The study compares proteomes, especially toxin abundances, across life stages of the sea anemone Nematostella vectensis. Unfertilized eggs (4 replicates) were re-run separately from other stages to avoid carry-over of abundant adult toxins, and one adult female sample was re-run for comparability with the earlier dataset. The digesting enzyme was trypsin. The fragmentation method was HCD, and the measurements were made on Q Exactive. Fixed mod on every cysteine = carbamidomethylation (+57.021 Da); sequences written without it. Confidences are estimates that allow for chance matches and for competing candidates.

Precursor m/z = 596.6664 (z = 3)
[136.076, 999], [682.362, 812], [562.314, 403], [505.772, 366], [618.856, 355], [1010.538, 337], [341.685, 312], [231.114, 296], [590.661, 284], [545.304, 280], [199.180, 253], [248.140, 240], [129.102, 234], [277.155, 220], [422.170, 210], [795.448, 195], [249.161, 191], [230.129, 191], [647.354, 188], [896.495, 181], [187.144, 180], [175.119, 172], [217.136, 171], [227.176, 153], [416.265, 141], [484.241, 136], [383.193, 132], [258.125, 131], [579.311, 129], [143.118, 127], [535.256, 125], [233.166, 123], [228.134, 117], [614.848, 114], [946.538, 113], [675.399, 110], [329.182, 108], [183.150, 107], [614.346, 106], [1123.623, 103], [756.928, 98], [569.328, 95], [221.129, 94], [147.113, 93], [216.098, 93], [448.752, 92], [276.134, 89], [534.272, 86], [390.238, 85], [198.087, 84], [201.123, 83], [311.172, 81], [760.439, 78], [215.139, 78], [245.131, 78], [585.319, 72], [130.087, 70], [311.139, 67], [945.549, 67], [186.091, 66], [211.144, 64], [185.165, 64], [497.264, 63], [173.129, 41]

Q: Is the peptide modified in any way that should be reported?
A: No, nothing to report.

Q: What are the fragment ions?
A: immonium Y = 136.076, y5 = 682.362, y9^2+ = 562.314, y8^2+ = 505.772, y10^2+ = 618.856, y8 = 1010.538, y5^2+ = 341.685, p-H2O^3+ = 590.661, y4 = 545.304, int LL-CO = 199.180, a2 = 248.140, int YL = 277.155, b3-NH3 = 422.170, y6 = 795.448, int YL-CO = 249.161, b5-H2O = 647.354, y7 = 896.495, int TI-CO = 187.144, y1 = 175.119, int LL = 227.176, y3 = 416.265, b2-H2O = 258.125, b4-NH3 = 535.256, int IN = 228.134, y11^2+ = 675.399, int INT = 329.182, y9 = 1123.623, y12^2+ = 756.928, int NT = 216.098, y7^2+ = 448.752, b2 = 276.134, b4-H2O = 534.272, int YLL = 390.238, int NT-H2O = 198.087, int INT-H2O = 311.172, b6-H2O = 760.439, int TI = 215.139, int FY = 311.139, y8-NH3^2+ = 497.264

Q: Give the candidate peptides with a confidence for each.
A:
* QFYLLINTIHELQR - 0.99

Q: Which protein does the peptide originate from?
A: THO complex subunit 7 homolog (thoc7, A7RX34), residues 162 to 175.